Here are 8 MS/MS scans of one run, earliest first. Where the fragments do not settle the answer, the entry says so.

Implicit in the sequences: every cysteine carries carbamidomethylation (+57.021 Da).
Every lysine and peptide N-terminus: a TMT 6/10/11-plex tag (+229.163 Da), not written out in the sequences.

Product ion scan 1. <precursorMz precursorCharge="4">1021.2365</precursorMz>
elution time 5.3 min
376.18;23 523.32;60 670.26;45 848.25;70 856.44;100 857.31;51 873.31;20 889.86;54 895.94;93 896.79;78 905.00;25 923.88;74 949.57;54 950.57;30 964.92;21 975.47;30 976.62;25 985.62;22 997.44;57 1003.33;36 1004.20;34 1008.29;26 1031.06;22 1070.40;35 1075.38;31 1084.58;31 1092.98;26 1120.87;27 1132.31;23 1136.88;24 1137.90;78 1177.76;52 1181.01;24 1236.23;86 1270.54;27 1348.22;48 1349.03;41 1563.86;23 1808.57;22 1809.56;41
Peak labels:
* 376.18 = y1
* 523.32 = y2
* 670.26 = y3
* 856.44 = y5
* 1136.88 = y19++
* 848.25 = b6
* 1808.57 = b15
* 905.00 = b15++
* 1120.87 = b19++
* 1270.54 = b22++
* 1348.22 = b24++
* 1563.86 = b28++
* 857.31 = y5 isotope
Candidate: TDADSESDNSDNNTIFVQGLGEGVSTDQVGEFFK selected as M+1 (confidence 0.55)
Measured neutral mass: 4080.917 Da (M+1 peak)

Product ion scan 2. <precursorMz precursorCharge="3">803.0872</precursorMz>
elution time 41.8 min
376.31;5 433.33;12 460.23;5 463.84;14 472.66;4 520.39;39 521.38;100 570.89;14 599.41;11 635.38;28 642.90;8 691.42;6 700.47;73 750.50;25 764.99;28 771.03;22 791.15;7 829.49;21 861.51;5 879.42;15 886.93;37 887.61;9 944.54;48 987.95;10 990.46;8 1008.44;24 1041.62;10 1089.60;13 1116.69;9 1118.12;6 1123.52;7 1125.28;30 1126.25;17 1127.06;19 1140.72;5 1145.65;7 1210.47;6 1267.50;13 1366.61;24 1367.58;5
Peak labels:
* 376.31 = y1
* 433.33 = y2
* 520.39 = y3
* 635.38 = y4
* 750.50 = y5
* 879.42 = y6
* 1008.44 = y7
* 1123.52 = y8
* 1210.47 = y9
* 1267.50 = y10
* 1366.61 = y11
* 463.84 = b4++
* 1041.62 = b5
* 521.38 = b5++
* 1140.72 = b6
* 570.89 = b6++
* 599.41 = b7++
* 642.90 = b8++
* 700.47 = b9++
* 764.99 = b10++
* 829.49 = b11++
* 886.93 = b12++
* 944.54 = b13++
* 987.95 = b14++
* 861.51 = y6-H2O
* 990.46 = y7-H2O
* 691.42 = b9-H2O++
* 1367.58 = y11 isotope
Candidate: PKIEDVGSDEEDDSGK (confidence 0.99)
Modified residues: only the fixed ones; Chemical formula: C93[13C]12H170N21[15N]3O39; Cleavages seen: 12 of 15; Measured neutral mass: 2406.240 Da

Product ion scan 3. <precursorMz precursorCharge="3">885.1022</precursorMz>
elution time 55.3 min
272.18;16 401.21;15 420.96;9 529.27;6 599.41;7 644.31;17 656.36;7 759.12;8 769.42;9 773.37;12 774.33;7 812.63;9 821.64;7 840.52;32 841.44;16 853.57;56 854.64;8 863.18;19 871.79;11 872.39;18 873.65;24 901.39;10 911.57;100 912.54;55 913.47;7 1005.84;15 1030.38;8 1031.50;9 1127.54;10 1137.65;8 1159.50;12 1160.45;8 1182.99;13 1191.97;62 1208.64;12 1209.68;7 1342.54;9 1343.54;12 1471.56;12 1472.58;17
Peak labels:
* 272.18 = y2
* 401.21 = y3
* 529.27 = y4
* 644.31 = y5
* 773.37 = y6
* 901.39 = y7
* 1030.38 = y8
* 1159.50 = y9
* 759.12 = y13++
* 871.79 = y15++
* 599.41 = b3
* 656.36 = b4
* 769.42 = b5
* 840.52 = b6
* 420.96 = b6++
* 911.57 = b7
* 1137.65 = b9
* 1208.64 = b10
* 812.63 = b14++
* 1005.84 = b17++
* 1127.54 = b19++
* 1191.97 = b20++
* 774.33 = y6 isotope
* 841.44 = b6 isotope
* 912.54 = b7 isotope
* 1160.45 = y9 isotope
* 1209.68 = b10 isotope
Candidate: QLQGLAAPEAGTQEEQEDQEPR (confidence 0.99)
Modified residues: only the fixed ones; Chemical formula: C107[13C]4H178N31[15N]O43; Cleavages seen: 15 of 21; Organism: Homo sapiens; Measured neutral mass: 2652.285 Da

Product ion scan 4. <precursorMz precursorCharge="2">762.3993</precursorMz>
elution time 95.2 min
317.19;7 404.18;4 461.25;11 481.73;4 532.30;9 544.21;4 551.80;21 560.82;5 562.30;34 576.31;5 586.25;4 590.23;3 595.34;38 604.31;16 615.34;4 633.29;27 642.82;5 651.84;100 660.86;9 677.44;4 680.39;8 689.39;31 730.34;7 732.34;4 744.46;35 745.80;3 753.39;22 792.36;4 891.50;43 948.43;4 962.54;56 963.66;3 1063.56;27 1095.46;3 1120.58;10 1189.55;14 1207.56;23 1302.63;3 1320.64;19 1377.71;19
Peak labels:
* 317.19 = y3
* 404.18 = y4
* 461.25 = y5
* 562.30 = y6
* 633.29 = y7
* 732.34 = y8
* 948.43 = y10
* 1095.46 = y11
* 576.31 = b3
* 677.44 = b4
* 792.36 = b5
* 891.50 = b6
* 962.54 = b7
* 1063.56 = b8
* 1120.58 = b9
* 1207.56 = b10
* 1320.64 = b11
* 1377.71 = b12
* 544.21 = y6-H2O
* 615.34 = y7-H2O
* 1189.55 = b10-H2O
* 1302.63 = b11-H2O
* 753.39 = precursor-H2O++
* 963.66 = b7 isotope
Candidate: QAFTDVATGSLGQ (confidence 0.99)
Modified residues: only the fixed ones; Chemical formula: C63[13C]4H107N16[15N]O23; Cleavages seen: 11 of 12; Organism: Homo sapiens; Measured neutral mass: 1522.784 Da

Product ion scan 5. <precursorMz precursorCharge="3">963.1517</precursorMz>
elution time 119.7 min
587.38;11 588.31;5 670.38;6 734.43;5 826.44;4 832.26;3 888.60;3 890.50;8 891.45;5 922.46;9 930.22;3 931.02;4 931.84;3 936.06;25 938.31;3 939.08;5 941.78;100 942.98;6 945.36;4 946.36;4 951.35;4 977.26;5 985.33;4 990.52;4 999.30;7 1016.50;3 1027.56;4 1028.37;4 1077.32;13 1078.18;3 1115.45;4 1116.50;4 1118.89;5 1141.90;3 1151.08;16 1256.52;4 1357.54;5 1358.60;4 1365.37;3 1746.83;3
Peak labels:
* 587.38 = y3
* 734.43 = y4
* 890.50 = y6
* 936.06 = y14++
* 832.26 = b5
* 945.36 = b6
* 1016.50 = b7
* 1115.45 = b8
* 1077.32 = b17++
* 670.38 = b10-H2O++
* 588.31 = y3 isotope
* 891.45 = y6 isotope
* 1116.50 = b8 isotope
Candidate: QQECGIAVLEQMENHGVM[+15.9949]PNK selected as M+1 (confidence 0.90)
Modified residues: oxidation on M18; Chemical formula: C115[13C]8H202N32[15N]2O39S3; Cleavages seen: 7 of 20; Organism: Homo sapiens; Measured neutral mass: 2886.433 Da (M+1 peak)

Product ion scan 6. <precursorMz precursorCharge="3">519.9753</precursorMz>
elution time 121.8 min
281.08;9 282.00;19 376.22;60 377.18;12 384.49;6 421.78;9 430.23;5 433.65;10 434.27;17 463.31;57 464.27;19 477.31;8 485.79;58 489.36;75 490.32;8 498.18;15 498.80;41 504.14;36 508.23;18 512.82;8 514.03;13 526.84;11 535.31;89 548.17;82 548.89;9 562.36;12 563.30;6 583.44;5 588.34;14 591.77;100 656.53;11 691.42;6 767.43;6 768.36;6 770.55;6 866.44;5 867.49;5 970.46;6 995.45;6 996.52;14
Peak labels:
* 376.22 = y1
* 463.31 = y2
* 562.36 = y3
* 282.00 = y3++
* 691.42 = y4
* 526.84 = y7++
* 767.43 = b4
* 384.49 = b4++
* 866.44 = b5
* 433.65 = b5++
* 995.45 = b6
* 498.18 = b6++
* 548.17 = b7++
* 591.77 = b8++
* 489.36 = b6-H2O++
* 477.31 = y6++ or a2
* 514.03 = precursor-H2O+++
* 464.27 = y2 isotope
* 563.30 = y3 isotope
Candidate: FQVYVEVSK selected as M+1 (confidence 0.99)
Modified residues: only the fixed ones; Chemical formula: C68[13C]8H119N13[15N]2O19; Cleavages seen: 6 of 8; Organism: Homo sapiens; Measured neutral mass: 1556.904 Da (M+1 peak)

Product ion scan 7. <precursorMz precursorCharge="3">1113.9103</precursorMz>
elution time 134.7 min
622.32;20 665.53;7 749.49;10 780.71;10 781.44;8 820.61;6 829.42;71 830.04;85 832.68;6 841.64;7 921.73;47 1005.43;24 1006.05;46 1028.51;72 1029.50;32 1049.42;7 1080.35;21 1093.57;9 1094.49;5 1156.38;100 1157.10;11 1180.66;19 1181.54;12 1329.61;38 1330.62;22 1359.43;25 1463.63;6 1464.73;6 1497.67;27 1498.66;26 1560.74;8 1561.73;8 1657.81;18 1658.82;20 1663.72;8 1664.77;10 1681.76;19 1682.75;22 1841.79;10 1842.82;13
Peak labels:
* 1093.57 = y8
* 1180.66 = y9
* 1463.63 = y12
* 1560.74 = y13
* 1657.81 = y14
* 829.42 = y14++
* 1841.79 = y16
* 921.73 = y16++
* 1005.43 = y18++
* 1156.38 = y21++
* 1359.43 = y25++
* 622.32 = b4
* 1028.51 = b8
* 1329.61 = b11
* 665.53 = b11++
* 1497.67 = b13
* 749.49 = b13++
* 1681.76 = b15
* 841.64 = b15++
* 1080.35 = b20++
* 820.61 = y14-H2O++
* 1663.72 = b15-H2O
* 1029.50 = b8 isotope
* 1094.49 = y8 isotope
* 1181.54 = y9 isotope
* 1330.62 = b11 isotope
* 1464.73 = y12 isotope
* 1498.66 = b13 isotope
* 1561.73 = y13 isotope
* 1658.82 = y14 isotope
* 1664.77 = b15-H2O isotope
* 1682.75 = b15 isotope
* 1842.82 = y16 isotope
Candidate: HSPAPPPDPGFPAPSPPPADSPSEGFSLK selected as M+1 (confidence 0.90)
Modified residues: only the fixed ones; Chemical formula: C148[13C]8H230N34[15N]2O45; Cleavages seen: 9 of 28; Organism: Homo sapiens; Measured neutral mass: 3338.709 Da (M+1 peak)

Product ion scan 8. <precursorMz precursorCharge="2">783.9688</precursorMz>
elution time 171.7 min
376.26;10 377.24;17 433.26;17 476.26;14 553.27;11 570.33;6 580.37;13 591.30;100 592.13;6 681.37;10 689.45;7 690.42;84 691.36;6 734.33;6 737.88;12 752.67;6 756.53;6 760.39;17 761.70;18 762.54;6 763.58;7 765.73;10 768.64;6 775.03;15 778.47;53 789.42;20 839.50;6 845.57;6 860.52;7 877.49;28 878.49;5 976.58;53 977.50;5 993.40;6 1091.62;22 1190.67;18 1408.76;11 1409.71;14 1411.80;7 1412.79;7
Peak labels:
* 376.26 = y1
* 433.26 = y2
* 580.37 = y3
* 681.37 = y4
* 778.47 = y5
* 877.49 = y6
* 976.58 = y7
* 1091.62 = y8
* 1190.67 = y9
* 377.24 = b1
* 476.26 = b2
* 591.30 = b3
* 690.42 = b4
* 789.42 = b5
* 760.39 = y5-H2O
* 860.52 = y6-NH3
* 775.03 = precursor-H2O++
* 592.13 = b3 isotope
* 691.36 = b4 isotope
* 878.49 = y6 isotope
* 977.50 = y7 isotope
Candidate: FVN[+0.9840]VVPTFGK (confidence 0.99)
Modified residues: deamidation on N3; Chemical formula: C70[13C]8H121N13[15N]2O18; Cleavages seen: 9 of 9; Organism: Homo sapiens; Measured neutral mass: 1565.923 Da

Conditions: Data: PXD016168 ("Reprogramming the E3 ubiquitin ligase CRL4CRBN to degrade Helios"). The sample originates from Homo sapiens. Experimental condition: run type: fraction series; strain: Jurkat; material: cells; health: T-cell acute lymphoblastic leukemia cell line; time: 4 hours; tmt channels: vehicle (DMSO) x3, ALV1 1 µM, ALV2 1 µM; fraction: 6. Peptides were produced with trypsin as the protease. Run on Orbitrap Fusion Lumos, fragmented with CID. Expect fragment mass errors of up to 0.5 m/z.